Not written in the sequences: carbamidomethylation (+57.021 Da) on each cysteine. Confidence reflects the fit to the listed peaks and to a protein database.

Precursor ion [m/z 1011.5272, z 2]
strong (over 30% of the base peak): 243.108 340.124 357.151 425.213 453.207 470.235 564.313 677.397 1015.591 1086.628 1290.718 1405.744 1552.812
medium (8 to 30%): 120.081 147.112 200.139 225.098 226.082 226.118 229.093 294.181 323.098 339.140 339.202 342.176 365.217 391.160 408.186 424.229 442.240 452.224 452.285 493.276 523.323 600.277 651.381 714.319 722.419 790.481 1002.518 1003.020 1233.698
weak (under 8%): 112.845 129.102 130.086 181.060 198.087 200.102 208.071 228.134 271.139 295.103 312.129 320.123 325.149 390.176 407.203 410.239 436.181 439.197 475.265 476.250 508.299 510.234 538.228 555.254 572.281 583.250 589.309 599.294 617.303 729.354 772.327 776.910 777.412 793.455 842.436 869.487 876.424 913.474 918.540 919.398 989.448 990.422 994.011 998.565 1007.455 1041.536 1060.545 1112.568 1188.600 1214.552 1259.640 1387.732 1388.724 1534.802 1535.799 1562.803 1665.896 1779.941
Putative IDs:
1) QNNIFN[+0.9840]GFAPQILAQAFK (very high, 99%)
Mods: deamidation on N6
Theoretical neutral mass: 2021.0371 Da
Mass error: +1.4 ppm
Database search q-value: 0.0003
Marked peaks:
  120.081 F immonium
  129.102 y1-H2O
  130.086 y1-NH3
  147.112 y1
  200.102 internal AQ
  200.139 internal NI-CO
  225.098 b2-H2O
  226.082 b2-NH3
  226.118 internal PQ
  228.134 internal NI
  229.093 internal NN
  243.108 b2
  271.139 internal AQA
  294.181 y2
  320.123 internal FN[+0.9840]G
  339.140 b3-H2O
  339.202 internal PQI
  340.124 b3-NH3
  342.176 internal NNI
  357.151 b3
  365.217 y3
  391.160 internal N[+0.9840]GFA
  410.239 internal APQI
  442.240 a4
  452.224 b4-H2O
  452.285 internal PQIL
  453.207 b4-NH3
  470.235 b4
  475.265 y4-H2O
  476.250 y4-NH3
  493.276 y4
  508.299 y9++
  523.323 internal PQILA
  564.313 y5
  589.309 a5
  599.294 b5-H2O
  600.277 b5-NH3
  617.303 b5
  651.381 internal PQILAQ
  677.397 y6
  714.319 b6-H2O
  772.327 b7-NH3
  776.910 y14++
  777.412 y14++ isotope
  790.481 y7
  918.540 y8
  919.398 b8-NH3
  989.448 b9-H2O
  990.422 b9-NH3
  998.565 y9-NH3
  1002.518 prec-H2O++
  1003.020 prec-NH3++
  1007.455 b9
  1015.591 y9
  1086.628 y10
  1214.552 b11-H2O
  1233.698 y11
  1290.718 y12
  1388.724 y13-NH3
  1405.744 y13
  1535.799 y14-NH3
  1552.812 y14
  1665.896 y15
  1779.941 y16

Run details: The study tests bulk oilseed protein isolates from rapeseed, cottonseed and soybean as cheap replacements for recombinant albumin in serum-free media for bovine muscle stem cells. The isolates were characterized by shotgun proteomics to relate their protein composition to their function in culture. Sample conditions: organism: Brassica napus; material: rapeseed protein isolate; extract: alkaline extraction, acid precipitation, soluble at pH 7.2, ultrafiltration 3 kDa. For digestion, trypsin was used. Fragment spectra were generated by HCD and measured on Orbitrap Exploris 480.